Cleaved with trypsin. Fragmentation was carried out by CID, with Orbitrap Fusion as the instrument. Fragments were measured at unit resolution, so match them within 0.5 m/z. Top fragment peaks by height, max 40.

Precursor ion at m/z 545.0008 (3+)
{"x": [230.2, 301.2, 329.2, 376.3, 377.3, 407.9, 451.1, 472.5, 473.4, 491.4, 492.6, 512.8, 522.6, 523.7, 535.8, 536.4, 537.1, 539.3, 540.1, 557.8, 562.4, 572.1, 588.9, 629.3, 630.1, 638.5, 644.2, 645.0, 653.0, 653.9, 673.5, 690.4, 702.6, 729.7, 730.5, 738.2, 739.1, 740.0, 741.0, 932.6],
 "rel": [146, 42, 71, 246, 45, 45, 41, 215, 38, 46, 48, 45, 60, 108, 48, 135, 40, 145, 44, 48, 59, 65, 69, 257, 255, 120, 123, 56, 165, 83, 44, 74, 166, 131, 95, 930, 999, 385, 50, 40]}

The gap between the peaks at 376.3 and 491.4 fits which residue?
It works out to 115.1, which fits aspartate (D) (residue mass 115.0).

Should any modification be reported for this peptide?
Yes - a TMT 6/10/11-plex tag on the N-terminus, a TMT 6/10/11-plex tag on K3 and a TMT 6/10/11-plex tag on K8.

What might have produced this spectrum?
1. [TMT6plex]-VQK[TMT6plex]EQADK[TMT6plex] (very high)

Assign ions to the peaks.
ion	m/z
a1	301.2
b1	329.2
y1	376.3
y1 13C	377.3
b3++	407.9
b4++	472.5
y2	491.4
b5++	536.4
parent-H2O+++	539.3
y3	562.4
b6++	572.1
y6++	588.9
b7++	629.3
y7-H2O++	644.2
y7++	653.0
y4	690.4

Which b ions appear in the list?
b1, b3, b4, b5, b6 and b7.